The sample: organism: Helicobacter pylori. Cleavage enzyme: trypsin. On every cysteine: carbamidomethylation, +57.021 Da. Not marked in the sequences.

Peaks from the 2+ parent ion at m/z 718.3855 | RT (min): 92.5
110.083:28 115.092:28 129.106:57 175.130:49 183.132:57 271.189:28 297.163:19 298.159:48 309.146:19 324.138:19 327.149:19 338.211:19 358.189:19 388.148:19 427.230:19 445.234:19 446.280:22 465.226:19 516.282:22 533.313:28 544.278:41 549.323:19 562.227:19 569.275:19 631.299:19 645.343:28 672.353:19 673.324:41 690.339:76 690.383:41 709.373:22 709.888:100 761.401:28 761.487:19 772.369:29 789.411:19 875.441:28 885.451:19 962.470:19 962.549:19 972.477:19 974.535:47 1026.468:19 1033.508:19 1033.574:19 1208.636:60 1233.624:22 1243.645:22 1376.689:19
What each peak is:
- 446.280: y4
- 533.313: y5 +S
- 875.441: y8 +EVN
- 974.535: y9 +V
- 1208.636: y11 +SF
- 789.411: b7
- 516.282: y5-NH3
- 297.163: b3-H2O
- 298.159: b3-NH3
- 544.278: b5-NH3
- 672.353: b6-H2O
- 673.324: b6-NH3
- 885.451: b8-H2O
- 972.477: b9-H2O
- 1243.645: b12-H2O
- 709.373: parent-H2O++
- 709.888: parent-NH3++
Top candidate: RASFVEVNSASLR
P(correct): 95%
Modified residues: none | Chemical formula: C61H102N20O20 | Calculated mass: 1434.7579 Da | Mass error: -1.0 ppm | Matched intensity: 40% | Bond coverage: 6 of 12 | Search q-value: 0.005 | Protein: Alanine racemase (alr, A0AB74KK68)